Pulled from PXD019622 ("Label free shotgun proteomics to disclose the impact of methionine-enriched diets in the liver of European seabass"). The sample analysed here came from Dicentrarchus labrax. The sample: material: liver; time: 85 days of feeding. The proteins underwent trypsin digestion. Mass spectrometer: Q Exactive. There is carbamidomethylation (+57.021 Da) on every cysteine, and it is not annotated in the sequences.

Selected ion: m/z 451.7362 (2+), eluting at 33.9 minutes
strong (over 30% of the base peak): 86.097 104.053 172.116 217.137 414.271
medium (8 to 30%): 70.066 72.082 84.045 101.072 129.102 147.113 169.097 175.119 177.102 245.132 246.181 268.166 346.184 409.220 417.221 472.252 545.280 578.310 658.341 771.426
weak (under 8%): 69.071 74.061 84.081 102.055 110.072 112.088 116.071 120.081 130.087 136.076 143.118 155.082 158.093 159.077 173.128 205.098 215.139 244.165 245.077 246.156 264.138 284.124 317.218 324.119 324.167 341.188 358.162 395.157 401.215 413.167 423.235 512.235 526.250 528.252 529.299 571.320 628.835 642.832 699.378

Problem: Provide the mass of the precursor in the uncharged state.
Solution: 901.458 Da, which is the difference m/z − 1.00728 multiplied by 2.

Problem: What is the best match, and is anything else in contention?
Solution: {"MLEDPAVK": "99%"}

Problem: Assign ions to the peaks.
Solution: 147.113 = y1, 246.181 = y2, 317.218 = y3, 414.271 = y4, 529.299 = y5, 658.341 = y6, 771.426 = y7, 245.132 = b2, 129.102 = y1-H2O, 130.087 = y1-NH3, 217.137 = a2, 346.184 = a3, 169.097 = int. PA, 245.077 = int. ED, 268.166 = int. PAV, 284.124 = int. DPA, 358.162 = int. LED, 413.167 = int. EDPA, 70.066 = Imm-P, 72.082 = Imm-V, 84.045 = Imm-E-H2O, 84.081 = Imm-K-NH3, 86.097 = Imm-L/I, 102.055 = Imm-E, 104.053 = Imm-M